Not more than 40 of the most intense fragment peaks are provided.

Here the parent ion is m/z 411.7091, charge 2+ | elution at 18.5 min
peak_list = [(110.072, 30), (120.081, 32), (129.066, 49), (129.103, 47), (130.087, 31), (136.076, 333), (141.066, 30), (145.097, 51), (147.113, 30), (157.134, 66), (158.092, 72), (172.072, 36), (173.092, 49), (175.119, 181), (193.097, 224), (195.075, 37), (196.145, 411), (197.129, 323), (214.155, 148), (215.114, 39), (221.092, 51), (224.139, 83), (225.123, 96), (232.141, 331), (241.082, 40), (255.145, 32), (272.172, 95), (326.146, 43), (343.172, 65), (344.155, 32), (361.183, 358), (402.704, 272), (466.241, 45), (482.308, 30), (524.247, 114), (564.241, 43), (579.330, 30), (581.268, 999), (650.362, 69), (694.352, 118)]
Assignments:
| m/z | ion |
|---|---|
| 175.119 | y1 +R |
| 232.141 | y2 +G |
| 361.183 | y3 +E |
| 524.247 | y4 +Y |
| 581.268 | y5 +G |
| 694.352 | y6 +L |
| 158.092 | y1-NH3 |
| 215.114 | y2-NH3 |
| 343.172 | y3-H2O |
| 344.155 | y3-NH3 |
| 564.241 | y5-NH3 |
| 224.139 | b2-H2O |
| 225.123 | b2-NH3 |
| 214.155 | a2 |
| 402.704 | p-H2O++ |
| 193.097 | int GY-CO |
| 221.092 | int GY |
| 136.076 | immonium Y |
ID: QLGYEGR (0.99)
PTMs: none
Chemical formula: C35H55N11O12
Calculated mass: 821.4032 Da
Error: +0.6 ppm
Share of listed intensity explained: 69%
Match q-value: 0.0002
Protein's organism: Moorella thermoacetica
Order taken from the database: none

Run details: Biological source: Moorella thermoacetica ATCC 39073. Conditions of this sample: strain: ATCC 39073. Enzymatic digestion was performed using trypsin. Note that the data were acquired on Orbitrap Fusion Lumos with HCD fragmentation.